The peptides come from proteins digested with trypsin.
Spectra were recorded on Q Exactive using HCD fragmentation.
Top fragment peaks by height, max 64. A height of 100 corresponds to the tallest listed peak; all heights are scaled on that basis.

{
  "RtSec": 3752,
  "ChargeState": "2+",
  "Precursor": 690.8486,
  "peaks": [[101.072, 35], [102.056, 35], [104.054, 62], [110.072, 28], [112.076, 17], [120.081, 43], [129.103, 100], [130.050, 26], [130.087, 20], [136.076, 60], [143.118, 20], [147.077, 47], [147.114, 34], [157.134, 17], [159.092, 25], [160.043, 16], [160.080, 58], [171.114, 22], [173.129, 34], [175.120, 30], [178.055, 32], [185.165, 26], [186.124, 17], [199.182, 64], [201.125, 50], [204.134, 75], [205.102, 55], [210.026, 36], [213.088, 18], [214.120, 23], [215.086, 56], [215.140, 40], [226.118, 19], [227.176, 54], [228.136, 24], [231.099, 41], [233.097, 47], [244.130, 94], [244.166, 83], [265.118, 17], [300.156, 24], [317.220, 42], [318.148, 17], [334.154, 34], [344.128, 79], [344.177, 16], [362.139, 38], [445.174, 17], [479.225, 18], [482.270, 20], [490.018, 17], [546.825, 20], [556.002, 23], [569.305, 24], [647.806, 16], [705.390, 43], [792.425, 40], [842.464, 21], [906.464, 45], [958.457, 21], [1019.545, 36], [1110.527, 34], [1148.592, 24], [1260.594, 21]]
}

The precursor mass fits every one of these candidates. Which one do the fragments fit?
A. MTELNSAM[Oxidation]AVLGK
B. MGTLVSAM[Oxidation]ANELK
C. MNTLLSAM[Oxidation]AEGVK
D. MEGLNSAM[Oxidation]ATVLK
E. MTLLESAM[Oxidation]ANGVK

(A)
Tally of matched b and y ions: 10 for A, 1 for B, 1 for C, 1 for D and 3 for E.

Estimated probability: 99%
Fragment matches: 102.056 is imm(E), 104.054 is imm(M), 129.103 is y1-H2O, 130.087 is y1-NH3, 147.114 is y1, 186.124 is y2-H2O, 204.134 is y2, 205.102 is a2, 215.086 is b2-H2O, 233.097 is b2, 317.220 is y3, 318.148 is int. M[Oxidation]AV, 344.128 is b3-H2O, 362.139 is b3, 705.390 is y7, 792.425 is y8, 906.464 is y9, 1019.545 is y10, 1148.592 is y11